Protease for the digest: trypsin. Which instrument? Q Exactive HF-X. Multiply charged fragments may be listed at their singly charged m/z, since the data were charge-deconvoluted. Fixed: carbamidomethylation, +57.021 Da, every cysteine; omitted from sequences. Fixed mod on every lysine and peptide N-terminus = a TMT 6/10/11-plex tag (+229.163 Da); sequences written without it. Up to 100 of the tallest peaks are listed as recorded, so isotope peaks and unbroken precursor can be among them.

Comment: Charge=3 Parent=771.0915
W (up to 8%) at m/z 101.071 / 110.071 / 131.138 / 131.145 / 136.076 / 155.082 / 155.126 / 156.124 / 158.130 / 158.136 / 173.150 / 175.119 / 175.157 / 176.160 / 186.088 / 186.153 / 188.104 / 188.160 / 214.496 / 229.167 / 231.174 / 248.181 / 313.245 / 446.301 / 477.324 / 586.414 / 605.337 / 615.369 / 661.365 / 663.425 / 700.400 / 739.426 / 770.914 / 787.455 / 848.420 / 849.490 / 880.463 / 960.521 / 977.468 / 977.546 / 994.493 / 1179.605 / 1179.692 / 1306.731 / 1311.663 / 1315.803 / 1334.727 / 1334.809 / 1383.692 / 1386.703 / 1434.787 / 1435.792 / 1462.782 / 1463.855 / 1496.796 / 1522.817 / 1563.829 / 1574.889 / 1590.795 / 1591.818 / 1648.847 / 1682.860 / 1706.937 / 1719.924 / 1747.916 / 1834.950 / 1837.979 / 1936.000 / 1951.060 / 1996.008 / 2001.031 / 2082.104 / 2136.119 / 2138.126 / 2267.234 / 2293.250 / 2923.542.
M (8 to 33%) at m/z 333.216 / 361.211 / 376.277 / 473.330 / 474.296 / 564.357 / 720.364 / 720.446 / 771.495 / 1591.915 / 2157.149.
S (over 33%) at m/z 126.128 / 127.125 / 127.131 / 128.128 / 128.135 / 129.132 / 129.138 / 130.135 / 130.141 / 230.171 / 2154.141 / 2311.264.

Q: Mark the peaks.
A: 376.277 [y1 +K] | 477.324 [y2 +T] | 564.357 [y3 +S] | 663.425 [y4 +V] | 720.446 [y5 +G] | 849.490 [y6 +E] | 977.546 [y7 +Q] | 1334.809 [y8 +K] | 1463.855 [y9 +E] | 1591.915 [y10 +Q] | 1706.937 [y11 +D] | 1837.979 [y12 +M] | 1951.060 [y13 +I] | 361.211 [b1 +M] | 474.296 [b2 +I] | 605.337 [b3 +M] | 720.364 [b4 +D] | 848.420 [b5 +Q] | 977.468 [b6 +E] | 1334.727 [b7 +K] | 1462.782 [b8 +Q] | 1591.818 [b9 +E] | 1648.847 [b10 +G] | 1747.916 [b11 +V] | 1834.950 [b12 +S] | 1936.000 [b13 +T] | 960.521 [y7-NH3] | 1574.889 [y10-NH3] | 787.455 [y10-H2O++] | 333.216 [a1] | 446.301 [a2] | 1306.731 [a7] | 1434.787 [a8] | 1563.829 [a9] | 1719.924 [a11] | 2311.264 [precursor] | 615.369 [int(QEK)] | 101.071 [imm(Q)] | 230.171 [intact tag] | 126.128 [reporter ion] | 127.125 [reporter ion] | 127.131 [reporter ion] | 128.128 [reporter ion] | 128.135 [reporter ion] | 129.132 [reporter ion] | 129.138 [reporter ion] | 130.135 [reporter ion] | 130.141 [reporter ion] | 131.138 [reporter ion] | 131.145 [reporter ion] | 231.174 [intact tag iso1] | 1435.792 [a8 iso1]

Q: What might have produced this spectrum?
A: {"MIMDQEKQEGVSTK": 0.99}

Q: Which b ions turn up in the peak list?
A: b1, b2, b3, b4, b5, b6, b7, b8, b9, b10, b11, b12 and b13.

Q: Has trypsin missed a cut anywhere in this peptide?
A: Missed after K7; count 1.

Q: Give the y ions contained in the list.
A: y1, y2, y3, y4, y5, y6, y7, y8, y9, y10, y11, y12 and y13.